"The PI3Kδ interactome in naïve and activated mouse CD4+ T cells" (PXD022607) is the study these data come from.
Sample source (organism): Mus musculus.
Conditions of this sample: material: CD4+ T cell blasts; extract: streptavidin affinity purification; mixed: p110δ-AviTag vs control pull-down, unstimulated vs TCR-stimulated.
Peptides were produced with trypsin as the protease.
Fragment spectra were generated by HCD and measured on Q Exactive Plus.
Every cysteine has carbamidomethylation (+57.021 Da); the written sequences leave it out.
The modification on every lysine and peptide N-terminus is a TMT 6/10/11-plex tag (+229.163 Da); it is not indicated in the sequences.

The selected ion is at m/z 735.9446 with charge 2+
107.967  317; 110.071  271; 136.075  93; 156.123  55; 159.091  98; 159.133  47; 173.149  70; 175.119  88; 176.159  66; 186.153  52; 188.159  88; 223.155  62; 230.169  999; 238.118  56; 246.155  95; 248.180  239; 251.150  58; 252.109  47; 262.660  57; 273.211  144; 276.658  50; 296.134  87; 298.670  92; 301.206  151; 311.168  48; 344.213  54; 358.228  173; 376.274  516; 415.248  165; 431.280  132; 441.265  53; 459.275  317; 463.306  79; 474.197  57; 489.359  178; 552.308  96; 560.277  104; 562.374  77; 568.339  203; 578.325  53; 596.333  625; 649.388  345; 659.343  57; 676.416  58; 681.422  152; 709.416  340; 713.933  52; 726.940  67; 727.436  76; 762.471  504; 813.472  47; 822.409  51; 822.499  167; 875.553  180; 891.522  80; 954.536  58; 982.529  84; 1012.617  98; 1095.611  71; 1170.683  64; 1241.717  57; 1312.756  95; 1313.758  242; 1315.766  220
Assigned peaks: 376.274 is y1 +K, 489.359 is y2 +I, 649.388 is y3 +C, 762.471 is y4 +L, 875.553 is y5 +I, 1012.617 is y6 +H, 1170.683 is y8 +GT, 301.206 is b1 +A, 358.228 is b2 +G, 459.275 is b3 +T, 596.333 is b4 +H, 298.670 is b4^2, 709.416 is b5 +I, 822.499 is b6 +L, 982.529 is b7 +C, 1095.611 is b8 +I, 441.265 is b3-H2O, 578.325 is b4-H2O, 273.211 is a1, 431.280 is a3, 568.339 is a4, 681.422 is a5, 954.536 is a7, 726.940 is precursor-H2O^2, 727.436 is precursor-NH3^2, 223.155 is int. HI-CO, 251.150 is int. HI, 296.134 is int. GTH, 110.071 is H immonium, 230.169 is whole tag
Putative IDs: {"AGTHILCIK": 0.99}
PTMs: only the fixed ones | Calculated mass: 1469.8794 Da | Error: -3.2 ppm | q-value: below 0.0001 | Precursor neutral mass: 1469.875 Da